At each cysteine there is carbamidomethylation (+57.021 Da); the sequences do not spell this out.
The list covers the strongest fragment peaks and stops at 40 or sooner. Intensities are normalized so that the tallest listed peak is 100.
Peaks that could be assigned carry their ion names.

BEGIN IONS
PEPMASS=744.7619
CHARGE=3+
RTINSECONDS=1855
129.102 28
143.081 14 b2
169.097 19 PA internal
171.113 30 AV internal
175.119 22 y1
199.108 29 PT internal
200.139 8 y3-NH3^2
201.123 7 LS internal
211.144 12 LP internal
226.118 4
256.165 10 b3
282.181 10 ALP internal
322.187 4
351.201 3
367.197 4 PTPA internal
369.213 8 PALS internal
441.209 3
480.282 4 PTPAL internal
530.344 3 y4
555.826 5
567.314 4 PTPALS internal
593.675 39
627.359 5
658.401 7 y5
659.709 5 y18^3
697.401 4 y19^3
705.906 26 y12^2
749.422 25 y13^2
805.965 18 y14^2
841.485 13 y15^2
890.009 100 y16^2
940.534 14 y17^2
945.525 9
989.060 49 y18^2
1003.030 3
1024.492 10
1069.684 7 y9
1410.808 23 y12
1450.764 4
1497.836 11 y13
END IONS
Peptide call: AALPTPALSPEDKAVLQNLKR
Confidence in the match: high, 99%
Modifications: none
Bond coverage: 12 of 20
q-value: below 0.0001
Source protein: Tyrosine-protein phosphatase non-receptor type 23 (PTPN23, Q9H3S7)
Observed mass: 2231.264 Da
Order taken from the database: P10-D12, K13-L16, N18-K20

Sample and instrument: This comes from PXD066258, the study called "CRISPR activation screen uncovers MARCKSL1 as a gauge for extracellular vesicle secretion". Sample source (organism): Homo sapiens. The enzyme used for digestion was trypsin. Fragmentation: HCD.